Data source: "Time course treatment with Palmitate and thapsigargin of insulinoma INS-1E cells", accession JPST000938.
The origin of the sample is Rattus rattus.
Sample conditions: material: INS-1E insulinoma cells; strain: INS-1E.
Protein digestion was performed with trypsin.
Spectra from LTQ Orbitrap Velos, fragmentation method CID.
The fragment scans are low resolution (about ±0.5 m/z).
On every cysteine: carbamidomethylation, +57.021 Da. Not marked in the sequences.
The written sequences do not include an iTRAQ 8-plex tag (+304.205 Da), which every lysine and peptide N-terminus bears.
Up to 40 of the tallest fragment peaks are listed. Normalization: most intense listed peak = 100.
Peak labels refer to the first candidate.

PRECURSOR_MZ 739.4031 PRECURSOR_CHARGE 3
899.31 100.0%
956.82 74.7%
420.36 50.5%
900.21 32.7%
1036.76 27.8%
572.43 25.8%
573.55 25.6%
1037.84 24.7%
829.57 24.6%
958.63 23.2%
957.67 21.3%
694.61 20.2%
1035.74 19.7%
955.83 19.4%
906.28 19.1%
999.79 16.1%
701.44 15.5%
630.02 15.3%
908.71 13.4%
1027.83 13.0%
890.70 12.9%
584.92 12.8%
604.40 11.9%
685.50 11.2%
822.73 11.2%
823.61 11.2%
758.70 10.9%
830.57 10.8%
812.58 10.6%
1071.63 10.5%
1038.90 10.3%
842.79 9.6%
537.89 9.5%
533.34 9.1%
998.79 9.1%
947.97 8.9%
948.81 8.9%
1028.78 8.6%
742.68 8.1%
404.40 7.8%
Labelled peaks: 899.31 -> y16(2+), 420.36 -> b1, 572.43 -> y5, 829.57 -> y7, 958.63 -> y8, 694.61 -> b10(2+), 701.44 -> y6, 630.02 -> b9(2+), 908.71 -> b14(2+), 604.40 -> b3, 685.50 -> b10-18(2+), 758.70 -> b11(2+), 830.57 -> y7 isotope, 1071.63 -> y9, 842.79 -> y15(2+), 537.89 -> b7(2+), 533.34 -> b2, 742.68 -> y13(2+)
Top candidate: DLAERNAALEQENGLLR, near certain, 99%
PTMs: only the fixed ones | Calculated monoisotopic mass: 2215.1864 Da | Precursor error: +0.5 ppm | Matched intensity: 48% | Bond coverage: 11 of 16 | Neutral mass: 2215.187 Da